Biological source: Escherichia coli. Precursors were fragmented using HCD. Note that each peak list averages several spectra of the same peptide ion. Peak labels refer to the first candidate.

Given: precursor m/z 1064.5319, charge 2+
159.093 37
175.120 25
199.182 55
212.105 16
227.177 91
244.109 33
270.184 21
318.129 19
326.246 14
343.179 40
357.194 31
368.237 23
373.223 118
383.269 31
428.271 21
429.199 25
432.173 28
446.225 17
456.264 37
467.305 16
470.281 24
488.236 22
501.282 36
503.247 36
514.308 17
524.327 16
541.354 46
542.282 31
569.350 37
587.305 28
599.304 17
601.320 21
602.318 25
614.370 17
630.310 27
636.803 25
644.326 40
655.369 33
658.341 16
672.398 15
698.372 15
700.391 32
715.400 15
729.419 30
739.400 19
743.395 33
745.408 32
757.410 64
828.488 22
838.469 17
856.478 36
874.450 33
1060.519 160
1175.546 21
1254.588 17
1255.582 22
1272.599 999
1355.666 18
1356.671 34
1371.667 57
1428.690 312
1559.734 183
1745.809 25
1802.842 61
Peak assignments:
ion	m/z
imm. W	159.093
y1	175.120
a2	199.182
b2	227.177
internal GW	244.109
internal LVG	270.184
internal WM	318.129
b3	326.246
internal VGW	343.179
y3	373.223
b4	383.269
internal GWMG	432.173
internal LVGW	456.264
y4	501.282
a5	541.354
b5	569.350
y5	614.370
y11++	636.803
a6	672.398
b6	700.391
a7	729.419
b7-H2O	739.400
y6	745.408
b7	757.410
a8	828.488
b8-H2O	838.469
b8	856.478
y7	874.450
y9	1060.519
y10	1175.546
y11-NH3	1255.582
y11	1272.599
y12	1371.667
y13	1428.690
y14	1559.734
y15	1745.809
y16	1802.842
Peptide call: LLVGWMGVPDGEEMLQPTR [almost certain, 99%]
Modified residues: none
Calculated mass: 2127.0493 Da
Intensity explained: 82%
Bond coverage: 15 of 18
Stretches of unproven order: G11-E12, P17-T18